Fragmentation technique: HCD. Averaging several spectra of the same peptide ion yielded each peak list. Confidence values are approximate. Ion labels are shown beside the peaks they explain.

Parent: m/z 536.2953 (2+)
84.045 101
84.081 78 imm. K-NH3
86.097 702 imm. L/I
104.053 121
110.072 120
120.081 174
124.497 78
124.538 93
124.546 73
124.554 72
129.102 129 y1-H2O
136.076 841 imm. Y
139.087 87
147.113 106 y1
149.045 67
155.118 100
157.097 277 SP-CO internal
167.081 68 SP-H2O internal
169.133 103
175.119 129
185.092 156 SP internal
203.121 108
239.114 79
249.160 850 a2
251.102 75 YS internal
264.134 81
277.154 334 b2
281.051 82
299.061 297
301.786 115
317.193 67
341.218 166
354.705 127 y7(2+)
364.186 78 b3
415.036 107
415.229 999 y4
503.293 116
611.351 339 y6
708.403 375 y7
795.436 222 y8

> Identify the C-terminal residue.
K, that is, lysine.

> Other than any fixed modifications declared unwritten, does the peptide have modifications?
No modifications to list.

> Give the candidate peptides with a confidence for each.
LYSPPVPGNK
ID confidence: firm
Not ruled out: nothing close

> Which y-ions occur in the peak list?
y1, y4, y6, y7 and y8.

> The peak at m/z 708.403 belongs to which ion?
m/z 708.403 represents y7, namely the last 7 residues (PPVPGNK), charge 1+.

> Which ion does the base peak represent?
The peak at m/z 415.229 is y4: the last 4 residues (PGNK), charge 1+.